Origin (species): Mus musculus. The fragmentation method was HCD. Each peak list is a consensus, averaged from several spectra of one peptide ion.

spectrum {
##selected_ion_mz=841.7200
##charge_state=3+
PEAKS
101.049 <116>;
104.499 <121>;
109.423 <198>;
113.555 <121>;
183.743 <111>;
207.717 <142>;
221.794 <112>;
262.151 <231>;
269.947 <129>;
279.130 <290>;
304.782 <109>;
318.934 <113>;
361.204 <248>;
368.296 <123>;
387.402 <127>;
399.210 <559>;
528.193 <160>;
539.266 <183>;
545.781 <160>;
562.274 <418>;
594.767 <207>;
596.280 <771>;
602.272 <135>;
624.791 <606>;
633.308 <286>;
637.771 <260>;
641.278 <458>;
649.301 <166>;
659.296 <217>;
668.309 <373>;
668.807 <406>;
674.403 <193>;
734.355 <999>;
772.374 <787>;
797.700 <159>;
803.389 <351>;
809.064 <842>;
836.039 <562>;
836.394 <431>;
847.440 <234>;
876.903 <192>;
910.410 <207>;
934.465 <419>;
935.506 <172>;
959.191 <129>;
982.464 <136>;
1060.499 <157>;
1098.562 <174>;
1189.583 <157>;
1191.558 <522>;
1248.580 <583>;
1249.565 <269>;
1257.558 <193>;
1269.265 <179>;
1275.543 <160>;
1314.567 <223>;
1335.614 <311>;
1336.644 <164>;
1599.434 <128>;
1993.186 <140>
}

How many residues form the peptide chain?
It contains 21 residues.

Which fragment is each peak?
262.151 (y2) | 399.210 (y3) | 562.274 (y4) | 633.308 (y5) | 734.355 (y6) | 847.440 (y7) | 934.465 (y8) | 1191.558 (y10) | 596.280 (y10(2+)) | 1248.580 (y11) | 624.791 (y11(2+)) | 1335.614 (y12) | 668.309 (y12(2+)) | 659.296 (b4) | 772.374 (b5) | 361.204 (b2-98) | 528.193 (b3-18) | 641.278 (b4-18) | 674.403 (b5-98) | 1257.558 (b10-18) | 1314.567 (b11-18) | 809.064 (precursor-98(3+)) | 836.039 (precursor-17(3+)) | 668.807 (y12(2+)+i) | 1249.565 (y11+i)

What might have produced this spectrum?
1) (itraq4)-S(ph)FSLLSSNQSGPC(cam)SLTAYHSR: 0.98

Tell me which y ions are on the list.
y2, y3, y4, y5, y6, y7, y8, y10, y11 and y12.

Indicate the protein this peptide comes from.
Interferon gamma receptor 1 (Ifngr1, P15261), residues 379 to 399.

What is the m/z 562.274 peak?
The peak at m/z 562.274 is assigned to y4, which represents the last 4 residues (YHSR), charge 1+.

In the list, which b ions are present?
b4 and b5.